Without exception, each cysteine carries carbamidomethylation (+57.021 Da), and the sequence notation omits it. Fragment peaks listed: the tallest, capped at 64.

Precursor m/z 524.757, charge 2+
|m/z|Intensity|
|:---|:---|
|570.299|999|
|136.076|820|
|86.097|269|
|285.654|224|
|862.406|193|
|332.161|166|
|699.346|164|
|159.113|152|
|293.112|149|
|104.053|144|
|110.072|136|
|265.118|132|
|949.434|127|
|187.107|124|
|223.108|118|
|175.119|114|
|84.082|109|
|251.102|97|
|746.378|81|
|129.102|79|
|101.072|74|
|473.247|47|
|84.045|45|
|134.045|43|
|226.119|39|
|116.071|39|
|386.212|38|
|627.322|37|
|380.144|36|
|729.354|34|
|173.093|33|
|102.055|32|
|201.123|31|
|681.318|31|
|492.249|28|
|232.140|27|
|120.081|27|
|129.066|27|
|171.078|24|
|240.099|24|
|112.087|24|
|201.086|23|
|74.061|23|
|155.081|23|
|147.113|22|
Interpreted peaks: 175.119: y1 +R | 232.140: y2 +G | 386.212: y4 +GP | 473.247: y5 +S | 570.299: y6 +P | 285.654: y6++ | 699.346: y7 +E | 862.406: y8 +Y | 949.434: y9 +S | 187.107: b2 +VS | 332.161: b3-H2O | 159.113: a2 | 155.081: int. GP | 223.108: int. SY-CO | 251.102: int. SY | 265.118: int. YE-CO | 293.112: int. YE | 380.144: int. SYE | 84.045: imm. E-H2O | 102.055: imm. E | 112.087: imm. R-NH3 | 136.076: imm. Y
First choice: VSYEPSGPGR [99%]
Mods: none
Monoisotopic mass: 1047.4985 Da
Bond coverage: 8 of 9
Observed mass: 1047.499 Da
Order taken from the database: G7-P8

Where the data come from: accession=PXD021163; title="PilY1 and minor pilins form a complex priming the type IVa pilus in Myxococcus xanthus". The biological material was derived from Myxococcus xanthus DK 1622. Sample details: strain: DK1622 derivative. The protease here was trypsin. Acquisition was done on Q Exactive.